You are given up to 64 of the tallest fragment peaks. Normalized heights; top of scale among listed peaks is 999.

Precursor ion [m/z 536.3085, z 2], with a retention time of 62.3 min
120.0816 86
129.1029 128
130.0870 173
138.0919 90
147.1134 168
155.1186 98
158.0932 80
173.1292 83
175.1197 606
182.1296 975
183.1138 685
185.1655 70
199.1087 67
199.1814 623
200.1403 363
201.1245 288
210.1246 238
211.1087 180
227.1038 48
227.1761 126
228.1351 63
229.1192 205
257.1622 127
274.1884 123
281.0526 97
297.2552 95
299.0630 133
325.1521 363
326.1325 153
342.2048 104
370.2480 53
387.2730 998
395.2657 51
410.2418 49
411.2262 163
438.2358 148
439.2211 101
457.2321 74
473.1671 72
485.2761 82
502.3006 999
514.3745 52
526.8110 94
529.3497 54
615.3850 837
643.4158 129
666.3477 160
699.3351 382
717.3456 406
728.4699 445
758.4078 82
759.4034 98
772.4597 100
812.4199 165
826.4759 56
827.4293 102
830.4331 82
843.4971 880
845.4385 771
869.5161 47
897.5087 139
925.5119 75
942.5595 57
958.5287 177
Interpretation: QVDLIDLVR isolated at M+1
Confidence: 50%
Other candidates: Q[Deamidated]VDLIDLVR - 40%
Protein: General transcription factor 3C polypeptide 4 (GTF3C4, Q9UKN8); Protein's organism: Homo sapiens; Measured neutral mass: 1070.602 Da (M+1 peak)
Peak annotations (best match):
120.0816 86 unknown
129.1029 128 unknown
130.0870 173 unknown
138.0919 90 unknown
147.1134 168 unknown
155.1186 98 unknown
158.0932 80 y1-NH3
173.1292 83 unknown
175.1197 606 y1
182.1296 975 unknown
183.1138 685 unknown
185.1655 70 unknown
199.1087 67 unknown
199.1814 623 int LI-CO
200.1403 363 a2
201.1245 288 int DL-CO
210.1246 238 b2-H2O
211.1087 180 b2-NH3
227.1038 48 unknown
227.1761 126 int LI
228.1351 63 b2
229.1192 205 int DL
257.1622 127 y2-NH3
274.1884 123 y2
281.0526 97 unknown
297.2552 95 unknown
299.0630 133 unknown
325.1521 363 b3-H2O
326.1325 153 b3-NH3
342.2048 104 int DLI
370.2480 53 y3-NH3
387.2730 998 y3
395.2657 51 unknown
410.2418 49 unknown
411.2262 163 unknown
438.2358 148 b4-H2O
439.2211 101 b4-NH3
457.2321 74 int DLID
473.1671 72 unknown
485.2761 82 y4-NH3
502.3006 999 y4
514.3745 52 unknown
526.8110 94 precursor-H2O 2+
529.3497 54 unknown
615.3850 837 y5
643.4158 129 unknown
666.3477 160 b6-H2O
699.3351 382 unknown
717.3456 406 unknown
728.4699 445 y6
758.4078 82 unknown
759.4034 98 unknown
772.4597 100 unknown
812.4199 165 unknown
826.4759 56 y7-NH3
827.4293 102 unknown
830.4331 82 unknown
843.4971 880 y7
845.4385 771 unknown
869.5161 47 unknown
897.5087 139 unknown
925.5119 75 unknown
942.5595 57 y8
958.5287 177 unknown

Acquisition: The sample was obtained from Homo sapiens. Digestion enzyme: trypsin. Precursors were fragmented using HCD.